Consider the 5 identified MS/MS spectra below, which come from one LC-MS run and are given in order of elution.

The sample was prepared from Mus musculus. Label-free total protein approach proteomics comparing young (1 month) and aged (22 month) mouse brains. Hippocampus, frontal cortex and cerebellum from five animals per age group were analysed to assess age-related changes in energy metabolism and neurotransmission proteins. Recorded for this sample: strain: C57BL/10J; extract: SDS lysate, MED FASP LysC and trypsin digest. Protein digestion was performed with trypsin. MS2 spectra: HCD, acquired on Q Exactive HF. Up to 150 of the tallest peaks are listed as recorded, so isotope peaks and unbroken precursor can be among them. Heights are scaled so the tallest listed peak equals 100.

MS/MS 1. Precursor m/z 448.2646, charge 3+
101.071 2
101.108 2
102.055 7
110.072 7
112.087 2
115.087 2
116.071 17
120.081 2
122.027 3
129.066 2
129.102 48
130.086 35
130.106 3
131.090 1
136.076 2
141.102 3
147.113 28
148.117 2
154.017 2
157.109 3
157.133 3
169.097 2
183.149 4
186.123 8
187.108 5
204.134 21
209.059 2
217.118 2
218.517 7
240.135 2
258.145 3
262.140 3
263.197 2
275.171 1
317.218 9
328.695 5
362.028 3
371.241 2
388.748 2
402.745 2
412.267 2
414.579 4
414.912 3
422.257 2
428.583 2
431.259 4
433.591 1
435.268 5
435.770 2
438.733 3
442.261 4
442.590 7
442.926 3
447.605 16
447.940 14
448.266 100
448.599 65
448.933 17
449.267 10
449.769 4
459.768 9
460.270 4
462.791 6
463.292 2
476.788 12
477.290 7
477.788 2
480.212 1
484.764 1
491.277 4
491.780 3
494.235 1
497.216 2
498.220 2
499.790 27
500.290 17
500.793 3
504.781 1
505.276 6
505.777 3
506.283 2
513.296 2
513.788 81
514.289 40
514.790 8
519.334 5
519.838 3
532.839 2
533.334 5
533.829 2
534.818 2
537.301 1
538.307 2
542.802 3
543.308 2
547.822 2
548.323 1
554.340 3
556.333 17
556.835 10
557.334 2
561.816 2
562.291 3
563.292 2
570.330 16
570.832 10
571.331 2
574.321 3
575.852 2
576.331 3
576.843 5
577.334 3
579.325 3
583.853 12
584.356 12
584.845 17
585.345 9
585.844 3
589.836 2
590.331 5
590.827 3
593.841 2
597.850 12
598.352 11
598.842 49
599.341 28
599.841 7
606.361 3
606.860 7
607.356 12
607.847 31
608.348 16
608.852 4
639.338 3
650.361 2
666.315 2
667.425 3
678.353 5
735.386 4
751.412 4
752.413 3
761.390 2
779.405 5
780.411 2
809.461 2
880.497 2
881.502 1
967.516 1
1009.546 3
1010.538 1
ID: RITERLGAELGK
Confidence: near certain, 99%
Modifications: none; Elemental formula: C57H103N19O18; Calculated monoisotopic mass: 1341.7728 Da; Backbone bonds with an ion: 9 of 11; Protein match: Phosphoribosyl pyrophosphate synthase-associated protein 1 (Prpsap1, Q9D0M1); Protein's organism: Mus musculus; Measured neutral mass: 1341.772 Da
Marked peaks:
* 448.266 = precursor^3
* 513.788 = b9^2
* 448.599 = precursor^3 isotope
* 598.842 = b11^2
* 129.102 = y1-H2O
* 514.289 = b9^2 isotope
* 130.086 = y1-NH3
* 147.113 = y1
* 599.341 = b11^2 isotope
* 204.134 = y2
* 448.933 = precursor^3 2nd isotope
* 570.330 = b10^2
* 570.832 = b10^2 isotope
* 449.267 = precursor^3 3rd isotope
* 317.218 = y3
* 186.123 = b3^2
* 514.790 = b9^2 2nd isotope
* 599.841 = b11^2 2nd isotope
* 442.590 = precursor-NH3^3
* 102.055 = imm E
* 505.276 = b9-NH3^2
* 590.331 = b11-NH3^2
* 328.695 = b5^2
* 187.108 = y2-NH3
* 442.261 = precursor-H2O^3
* 442.926 = precursor-NH3^3 isotope
* 1009.546 = b9-NH3
* 574.321 = y6
* 505.777 = b9-NH3^2 isotope
* 130.106 = y1-H2O isotope
* 590.827 = b11-NH3^2 isotope
* 561.816 = b10-NH3^2
* 571.331 = b10^2 2nd isotope
* 101.108 = imm K
* 112.087 = imm R-NH3
* 880.497 = b8-NH3
* 589.836 = b11-H2O^2
* 809.461 = b7-NH3
* 506.283 = b9-NH3^2 2nd isotope
* 422.257 = y8^2
* 593.841 = y11^2
* 129.066 = int GA
* 371.241 = b3
* 148.117 = y1 isotope
* 101.071 = int GA-CO
* 881.502 = b8-NH3 isotope
* 131.090 = y1-NH3 isotope
* 537.301 = y10^2
* 504.781 = b9-H2O^2

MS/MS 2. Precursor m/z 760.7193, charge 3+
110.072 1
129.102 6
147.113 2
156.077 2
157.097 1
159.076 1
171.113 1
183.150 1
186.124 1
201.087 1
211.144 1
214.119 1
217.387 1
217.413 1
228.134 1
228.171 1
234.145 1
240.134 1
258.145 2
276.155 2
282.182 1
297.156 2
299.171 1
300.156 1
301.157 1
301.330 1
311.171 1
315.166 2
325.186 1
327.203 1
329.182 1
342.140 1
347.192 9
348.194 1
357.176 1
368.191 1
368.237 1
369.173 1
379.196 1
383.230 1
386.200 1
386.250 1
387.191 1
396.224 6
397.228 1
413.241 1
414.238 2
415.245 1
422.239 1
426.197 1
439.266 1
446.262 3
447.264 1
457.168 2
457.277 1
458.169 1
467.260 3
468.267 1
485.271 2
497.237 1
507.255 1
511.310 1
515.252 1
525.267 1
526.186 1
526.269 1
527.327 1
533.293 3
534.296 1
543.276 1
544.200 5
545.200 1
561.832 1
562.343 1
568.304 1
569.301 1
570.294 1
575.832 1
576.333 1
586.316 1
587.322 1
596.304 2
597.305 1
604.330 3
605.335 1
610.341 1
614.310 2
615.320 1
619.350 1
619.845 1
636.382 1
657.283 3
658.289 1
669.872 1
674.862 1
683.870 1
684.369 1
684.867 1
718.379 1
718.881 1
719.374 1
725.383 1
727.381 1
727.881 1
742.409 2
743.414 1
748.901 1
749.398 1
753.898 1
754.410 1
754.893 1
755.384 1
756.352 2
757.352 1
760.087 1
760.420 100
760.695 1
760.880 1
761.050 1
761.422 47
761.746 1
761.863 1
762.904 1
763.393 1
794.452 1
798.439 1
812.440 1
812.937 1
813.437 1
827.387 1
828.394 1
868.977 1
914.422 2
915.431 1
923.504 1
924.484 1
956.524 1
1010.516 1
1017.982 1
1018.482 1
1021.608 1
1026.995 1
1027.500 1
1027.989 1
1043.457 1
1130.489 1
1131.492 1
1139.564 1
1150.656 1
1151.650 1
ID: KVPRLPATSAESESAVISDGEH
Confidence: near certain, 99%
Modifications: none; Elemental formula: C96H158N28O36; Calculated monoisotopic mass: 2279.1394 Da; Backbone bonds with an ion: 12 of 21; Protein match: Hydroxymethylglutaryl-coenzyme A synthase C-terminal domain-containing protein (Hmgcs1, Q3UJQ2); Protein's organism: Mus musculus; Measured neutral mass: 2279.136 Da
Marked peaks:
* 544.200 = y5
* 657.283 = y6
* 457.168 = y4
* 156.077 = y1
* 756.352 = y7
* 258.145 = int SAV
* 914.422 = y9
* 342.140 = y3
* 575.832 = b11^2
* 1027.500 = y20^2 isotope
* 827.387 = y8
* 1026.995 = y20^2
* 753.898 = b15-H2O^2
* 545.200 = y5 isotope
* 240.134 = int SAV-H2O
* 762.904 = b15^2
* 658.289 = y6 isotope
* 757.352 = y7 isotope
* 812.440 = b16^2
* 1150.656 = b11
* 718.379 = b14-H2O^2
* 1130.489 = y11
* 110.072 = imm H
* 915.431 = y9 isotope
* 228.171 = b2
* 683.870 = b13^2
* 511.310 = b10^2
* 812.937 = b16^2 isotope
* 727.381 = b14^2
* 674.862 = b13-H2O^2
* 619.350 = b12^2
* 828.394 = y8 isotope
* 718.881 = b14-H2O^2 isotope
* 1021.608 = b10
* 684.369 = b13^2 isotope
* 1043.457 = y10
* 576.333 = b11^2 isotope
* 1131.492 = y11 isotope
* 727.881 = b14^2 isotope
* 1151.650 = b11 isotope
* 526.186 = y5-H2O
* 868.977 = b17^2
* 1017.982 = y20-H2O^2
* 1018.482 = y20-H2O^2 isotope
* 357.176 = int PATS
* 610.341 = b12-H2O^2
* 211.144 = b2-NH3
* 813.437 = b16^2 2nd isotope
* 636.382 = int PRLPAT
* 458.169 = y4 isotope
* 383.230 = int LPAT
* 684.867 = b13^2 2nd isotope
* 282.182 = int LPA

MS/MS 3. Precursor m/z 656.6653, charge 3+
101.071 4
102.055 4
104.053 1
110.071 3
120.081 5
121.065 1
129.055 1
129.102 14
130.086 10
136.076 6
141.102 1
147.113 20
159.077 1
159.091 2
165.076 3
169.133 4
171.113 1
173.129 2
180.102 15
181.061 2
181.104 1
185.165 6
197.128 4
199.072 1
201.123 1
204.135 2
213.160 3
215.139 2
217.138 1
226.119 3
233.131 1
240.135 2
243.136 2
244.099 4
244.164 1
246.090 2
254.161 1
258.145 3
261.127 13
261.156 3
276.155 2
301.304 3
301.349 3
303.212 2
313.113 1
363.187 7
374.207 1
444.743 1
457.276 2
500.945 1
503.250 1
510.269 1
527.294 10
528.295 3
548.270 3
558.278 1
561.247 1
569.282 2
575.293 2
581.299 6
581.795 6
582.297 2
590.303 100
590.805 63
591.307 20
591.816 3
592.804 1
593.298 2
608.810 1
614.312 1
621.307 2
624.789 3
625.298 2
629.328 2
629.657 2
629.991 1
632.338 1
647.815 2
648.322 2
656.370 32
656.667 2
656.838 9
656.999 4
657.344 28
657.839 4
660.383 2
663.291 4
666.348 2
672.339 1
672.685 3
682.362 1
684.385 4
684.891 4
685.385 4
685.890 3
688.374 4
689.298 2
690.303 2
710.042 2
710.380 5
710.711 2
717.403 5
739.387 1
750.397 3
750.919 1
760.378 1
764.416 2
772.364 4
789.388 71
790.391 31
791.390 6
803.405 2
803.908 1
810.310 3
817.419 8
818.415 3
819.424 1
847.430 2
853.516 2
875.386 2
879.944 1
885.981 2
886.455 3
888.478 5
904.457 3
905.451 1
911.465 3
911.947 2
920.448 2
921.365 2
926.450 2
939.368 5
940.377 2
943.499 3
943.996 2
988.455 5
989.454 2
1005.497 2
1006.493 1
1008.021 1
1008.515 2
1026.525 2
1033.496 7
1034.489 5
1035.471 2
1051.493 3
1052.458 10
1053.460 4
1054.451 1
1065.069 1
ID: RIAADFDPRASYLESEK
Confidence: near certain, 99%
Modifications: none; Elemental formula: C86H134N24O29; Calculated monoisotopic mass: 1966.9749 Da; Backbone bonds with an ion: 7 of 16; Protein match: Immunoglobulin superfamily containing leucine-rich repeat protein 2 (Islr2, Q5RKR3); Protein's organism: Mus musculus; Measured neutral mass: 1966.974 Da
Marked peaks:
* 590.303 = y10^2
* 789.388 = b7
* 590.805 = y10^2 isotope
* 790.391 = b7 isotope
* 147.113 = y1
* 591.307 = y10^2 2nd isotope
* 129.102 = y1-H2O
* 527.294 = b5
* 130.086 = y1-NH3
* 363.187 = y3
* 791.390 = b7 2nd isotope
* 581.795 = y10-NH3^2
* 136.076 = imm Y
* 581.299 = y10-H2O^2
* 120.081 = imm F
* 772.364 = b7-NH3
* 102.055 = imm E
* 656.999 = precursor^3 isotope
* 688.374 = int PRASYL
* 258.145 = y2-H2O
* 528.295 = b5 isotope
* 656.667 = precursor^3
* 648.322 = y11^2 isotope
* 215.139 = int LE-CO
* 276.155 = y2
* 582.297 = y10-NH3^2 isotope
* 803.405 = b14^2
* 243.136 = int LE
* 575.293 = int PRASY
* 926.450 = y8
* 647.815 = y11^2
* 159.077 = int AS
* 254.161 = int PR
* 803.908 = b14^2 isotope
* 510.269 = b5-NH3
Likely interfering peptide: LM(+15.99)IEM(+15.99)DGTENK/2 at m/z 656.79, with b2 261.127, y2 261.156, b4 503.250, y5 548.270, y6 663.291, y8 939.368, y9 1052.458

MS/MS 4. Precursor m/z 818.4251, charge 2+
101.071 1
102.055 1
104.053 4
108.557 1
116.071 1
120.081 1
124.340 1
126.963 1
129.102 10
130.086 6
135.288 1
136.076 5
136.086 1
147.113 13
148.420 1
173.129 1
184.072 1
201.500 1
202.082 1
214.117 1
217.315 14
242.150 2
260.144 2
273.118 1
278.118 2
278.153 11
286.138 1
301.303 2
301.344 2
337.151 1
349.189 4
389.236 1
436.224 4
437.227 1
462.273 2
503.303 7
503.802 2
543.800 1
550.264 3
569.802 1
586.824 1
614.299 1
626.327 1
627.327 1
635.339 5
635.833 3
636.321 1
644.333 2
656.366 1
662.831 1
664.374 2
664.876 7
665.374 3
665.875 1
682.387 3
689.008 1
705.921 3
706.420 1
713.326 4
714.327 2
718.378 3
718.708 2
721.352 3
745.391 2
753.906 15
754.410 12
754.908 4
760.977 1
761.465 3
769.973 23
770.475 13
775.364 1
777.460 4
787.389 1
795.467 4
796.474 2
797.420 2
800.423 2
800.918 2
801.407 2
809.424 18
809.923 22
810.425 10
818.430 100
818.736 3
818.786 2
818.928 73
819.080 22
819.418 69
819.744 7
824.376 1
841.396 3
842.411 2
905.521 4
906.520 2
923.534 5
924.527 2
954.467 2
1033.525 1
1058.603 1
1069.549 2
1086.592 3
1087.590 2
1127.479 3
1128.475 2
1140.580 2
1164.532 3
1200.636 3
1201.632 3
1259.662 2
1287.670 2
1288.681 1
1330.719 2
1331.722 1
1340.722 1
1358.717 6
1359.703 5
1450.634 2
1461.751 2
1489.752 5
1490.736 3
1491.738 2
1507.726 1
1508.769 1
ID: EPLRSVLQYNSAMK
Confidence: very likely, 90%
Modifications: none; Elemental formula: C71H118N20O22S; Calculated monoisotopic mass: 1634.8450 Da; Backbone bonds with an ion: 10 of 13; Protein match: Phosphatidylinositol 4-kinase alpha (Pi4ka, E9Q3L2); Protein's organism: Mus musculus; Measured neutral mass: 1634.836 Da
Marked peaks:
* 818.430 = precursor^2
* 818.928 = precursor^2 isotope
* 809.923 = precursor-NH3^2
* 809.424 = precursor-H2O^2
* 753.906 = y13^2
* 147.113 = y1
* 754.410 = y13^2 isotope
* 278.153 = y2
* 810.425 = precursor-NH3^2 isotope
* 129.102 = y1-H2O
* 1358.717 = b12
* 130.086 = y1-NH3
* 136.076 = imm Y
* 635.339 = b11-H2O^2
* 1489.752 = b13
* 923.534 = b8
* 349.189 = y3
* 436.224 = y4
* 713.326 = y6
* 754.908 = y13^2 2nd isotope
* 905.521 = b8-H2O
* 777.460 = b7-H2O
* 104.053 = imm M
* 795.467 = b7
* 1086.592 = b9
* 1201.632 = b10 isotope
* 550.264 = y5
* 841.396 = y7
* 1200.636 = b10
* 635.833 = b11-NH3^2
* 682.387 = b6
* 1287.670 = b11
* 954.467 = y8
* 462.273 = b8^2
* 796.474 = b7 isotope
* 664.374 = b6-H2O
* 242.150 = int LQ
* 644.333 = b11^2
* 906.520 = b8-H2O isotope
* 714.327 = y6 isotope
* 260.144 = y2-H2O
* 745.391 = y13-NH3^2
* 1461.751 = a13
* 1087.590 = b9 isotope
* 1069.549 = b9-NH3
* 1140.580 = y10
* 101.071 = imm Q
* 389.236 = b7-H2O^2
* 1058.603 = a9
* 202.082 = int NS
* 1288.681 = b11 isotope
* 543.800 = b9^2
* 184.072 = int NS-H2O
* 102.055 = a1
* 273.118 = int NSA
* 437.227 = y4 isotope

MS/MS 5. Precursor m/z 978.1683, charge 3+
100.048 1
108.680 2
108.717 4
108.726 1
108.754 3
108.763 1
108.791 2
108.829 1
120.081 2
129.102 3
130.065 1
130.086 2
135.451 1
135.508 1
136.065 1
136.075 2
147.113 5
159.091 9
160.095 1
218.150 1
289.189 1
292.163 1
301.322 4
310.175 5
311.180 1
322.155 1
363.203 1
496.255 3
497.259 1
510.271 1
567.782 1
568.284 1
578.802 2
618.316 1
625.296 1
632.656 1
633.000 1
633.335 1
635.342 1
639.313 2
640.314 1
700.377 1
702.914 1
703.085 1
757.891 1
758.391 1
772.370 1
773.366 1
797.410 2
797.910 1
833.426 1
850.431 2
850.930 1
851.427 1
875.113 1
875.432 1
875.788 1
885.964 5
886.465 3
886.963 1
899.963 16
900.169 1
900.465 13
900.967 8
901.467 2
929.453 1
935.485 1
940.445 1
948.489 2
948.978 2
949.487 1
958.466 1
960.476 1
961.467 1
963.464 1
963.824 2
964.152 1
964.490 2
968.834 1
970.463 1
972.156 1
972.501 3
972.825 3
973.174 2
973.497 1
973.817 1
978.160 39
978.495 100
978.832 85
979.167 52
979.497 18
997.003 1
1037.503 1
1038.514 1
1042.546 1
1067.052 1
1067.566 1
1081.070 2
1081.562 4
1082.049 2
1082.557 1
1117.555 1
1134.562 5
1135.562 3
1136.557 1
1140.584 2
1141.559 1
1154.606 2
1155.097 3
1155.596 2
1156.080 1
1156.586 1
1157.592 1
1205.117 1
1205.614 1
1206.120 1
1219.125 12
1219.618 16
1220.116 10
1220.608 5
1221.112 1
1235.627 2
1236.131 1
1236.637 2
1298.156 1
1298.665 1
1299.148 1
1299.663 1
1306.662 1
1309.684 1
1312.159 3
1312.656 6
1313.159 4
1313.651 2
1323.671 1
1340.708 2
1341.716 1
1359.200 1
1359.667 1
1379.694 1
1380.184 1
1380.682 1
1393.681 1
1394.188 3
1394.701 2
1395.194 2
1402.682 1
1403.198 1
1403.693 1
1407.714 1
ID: SGTVTPGRSGLIRCEGAGVPPPAFEWYK
Confidence: very likely, 90%
Modifications: none; Elemental formula: C132H202N36O38S; Calculated monoisotopic mass: 2931.4701 Da; Backbone bonds with an ion: 11 of 27; Protein match: Neuronal growth regulator 1 (Negr1, Q80Z24); Protein's organism: Mus musculus; Measured neutral mass: 2931.483 Da
Marked peaks:
* 978.495 = precursor^3 isotope
* 978.832 = precursor^3 2nd isotope
* 979.167 = precursor^3 3rd isotope
* 978.160 = precursor^3
* 899.963 = b19^2
* 1219.618 = b25^2 isotope
* 900.465 = b19^2 isotope
* 1219.125 = b25^2
* 1220.116 = b25^2 2nd isotope
* 159.091 = imm W
* 900.967 = b19^2 2nd isotope
* 1312.656 = b26^2 isotope
* 310.175 = y2
* 1134.562 = y9
* 1220.608 = b25^2 3rd isotope
* 147.113 = y1
* 1313.159 = b26^2 2nd isotope
* 496.255 = y3
* 1394.188 = b27^2 isotope
* 1312.159 = b26^2
* 1135.562 = y9 isotope
* 129.102 = y1-H2O
* 901.467 = b19^2 3rd isotope
* 130.086 = y1-NH3
* 1081.070 = b23^2
* 1394.701 = b27^2 2nd isotope
* 1235.627 = y23-NH3^2
* 850.431 = b18^2
* 948.489 = b20^2
* 120.081 = imm F
* 136.075 = imm Y
* 1154.606 = b24^2
* 1313.651 = b26^2 3rd isotope
* 1395.194 = b27^2 3rd isotope
* 1236.637 = y23-NH3^2 2nd isotope
* 639.313 = int PPPAFE
* 758.391 = b15^2 isotope
* 363.203 = int PPPA
* 497.259 = y3 isotope
* 625.296 = y4
* 1037.503 = y8
* 757.891 = b15^2
* 1393.681 = b27^2
* 1136.557 = y9 2nd isotope
* 850.930 = b18^2 isotope
* 851.427 = b18^2 2nd isotope
* 972.156 = precursor-H2O^3
* 640.314 = int PPPAFE isotope
* 940.445 = y7
* 567.782 = y9^2
* 1236.131 = y23-NH3^2 isotope
* 311.180 = int PGR
* 960.476 = y17^2
* 160.095 = imm W isotope
* 772.370 = y5
* 292.163 = y2-H2O
* 510.271 = int PPPAF
* 568.284 = y9^2 isotope
* 997.003 = b21^2
* 1038.514 = y8 isotope
Likely interfering peptide: VNERIETSINLAWTAGSNNTRFGIAAK/3 at m/z 978.51, with y2 218.150, y3 289.189, b9 1042.546, b10 1156.586, b12 1340.708